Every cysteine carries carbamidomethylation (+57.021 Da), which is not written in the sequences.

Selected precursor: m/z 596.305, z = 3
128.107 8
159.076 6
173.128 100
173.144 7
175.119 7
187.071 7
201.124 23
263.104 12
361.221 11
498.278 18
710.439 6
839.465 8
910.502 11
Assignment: TVFDADDLAELVHSVR - fairly high
Chemical formula: C78H123N21O27
Share of listed intensity explained: 93%
Cleavages seen: 7 of 15
Observed mass: 1785.893 Da
Stretches of unproven order: T1-V2, F3-L8, L11-V12, S14-V15
Peaks accounted for: 175.12 (y1 +R); 361.22 (y3 +SV); 498.28 (y4 +H); 710.44 (y6 +LV); 839.47 (y7 +E); 910.50 (y8 +A); 201.12 (b2 +TV); 173.13 (a2); 159.08 (int DA-CO); 187.07 (int DA); 263.10 (int FD)

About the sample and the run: Biological source: Microbacterium sp. LEw-1055. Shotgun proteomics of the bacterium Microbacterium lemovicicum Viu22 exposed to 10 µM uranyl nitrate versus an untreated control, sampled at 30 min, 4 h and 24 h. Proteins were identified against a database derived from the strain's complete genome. Recorded for this sample: strain: Viu22. Proteolysis was carried out with trypsin. Note that the instrument was Q Exactive HF.